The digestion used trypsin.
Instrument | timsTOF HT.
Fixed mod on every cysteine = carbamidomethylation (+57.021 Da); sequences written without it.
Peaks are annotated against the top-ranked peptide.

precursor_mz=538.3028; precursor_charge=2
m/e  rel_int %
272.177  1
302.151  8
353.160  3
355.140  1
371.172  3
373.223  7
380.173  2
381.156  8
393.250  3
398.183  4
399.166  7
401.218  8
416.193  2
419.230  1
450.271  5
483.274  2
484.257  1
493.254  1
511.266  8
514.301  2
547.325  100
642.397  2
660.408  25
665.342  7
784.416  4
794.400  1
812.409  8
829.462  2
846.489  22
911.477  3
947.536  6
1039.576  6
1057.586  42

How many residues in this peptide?
Length: 9 residues.

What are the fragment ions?
393.250 [y3], 450.271 [y4], 547.325 [y5], 660.408 [y6], 846.489 [y7], 947.536 [y8], 416.193 [b3], 829.462 [y7-NH3], 398.183 [b3-H2O], 399.166 [b3-NH3], 511.266 [b4-H2O], 665.342 [b6-H2O], 812.409 [b7-H2O], 911.477 [b8-H2O], 302.151 [int(PGF)], 401.218 [int(TWL)]

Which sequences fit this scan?
* QTWLPGFVK | 99%

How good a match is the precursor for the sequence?
By calculation the m/z is 538.3004, which means an error of +4.5 ppm.

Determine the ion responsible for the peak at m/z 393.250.
The peak at m/z 393.250 comes from y3, that is, the last 3 residues (FVK), charge 1+.